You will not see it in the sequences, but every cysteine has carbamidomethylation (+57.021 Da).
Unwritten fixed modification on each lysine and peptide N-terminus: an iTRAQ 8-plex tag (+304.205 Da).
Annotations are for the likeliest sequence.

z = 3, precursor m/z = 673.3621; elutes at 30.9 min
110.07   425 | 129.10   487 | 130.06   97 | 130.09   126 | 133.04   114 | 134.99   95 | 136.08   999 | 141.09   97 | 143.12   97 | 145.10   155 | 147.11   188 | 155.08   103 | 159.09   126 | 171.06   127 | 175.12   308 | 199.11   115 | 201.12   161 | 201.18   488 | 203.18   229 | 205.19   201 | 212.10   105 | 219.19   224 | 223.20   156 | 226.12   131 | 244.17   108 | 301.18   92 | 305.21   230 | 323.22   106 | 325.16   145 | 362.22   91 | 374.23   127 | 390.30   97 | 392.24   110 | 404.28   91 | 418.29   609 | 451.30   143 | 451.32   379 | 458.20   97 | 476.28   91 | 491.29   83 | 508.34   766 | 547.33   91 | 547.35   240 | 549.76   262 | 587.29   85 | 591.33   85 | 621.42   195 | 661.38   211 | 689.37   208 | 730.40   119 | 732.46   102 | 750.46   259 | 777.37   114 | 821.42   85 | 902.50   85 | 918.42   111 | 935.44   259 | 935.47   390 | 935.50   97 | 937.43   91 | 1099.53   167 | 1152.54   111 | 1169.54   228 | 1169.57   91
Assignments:
- y1+ +K, 451.32
- y2+ +G, 508.34
- y3+ +L, 621.42
- y4+ +E, 750.46
- b1+ +I, 418.29
- b2+ +E, 547.33
- b3+ +N, 661.38
- b4+ +C, 821.42
- b5+ +N, 935.44
- b7+ +YA, 1169.57
- y4-H2O+, 732.46
- b5-NH3+, 918.42
- b7-NH3+, 1152.54
- a1+, 390.30
- immonium C(cam), 133.04
- immonium Y, 136.08
- whole tag, 305.21
Leading candidate: IENCNYAVELGK (prob. 60%); or LENCNYAVELGK (prob. 35%)
I/L variants: identical fragment masses.

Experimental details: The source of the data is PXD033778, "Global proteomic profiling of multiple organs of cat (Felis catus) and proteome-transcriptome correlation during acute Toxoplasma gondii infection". Sample origin: Felis catus. The sample: time: 7 days post-infection. Digested with trypsin. Instrument | TripleTOF 5600.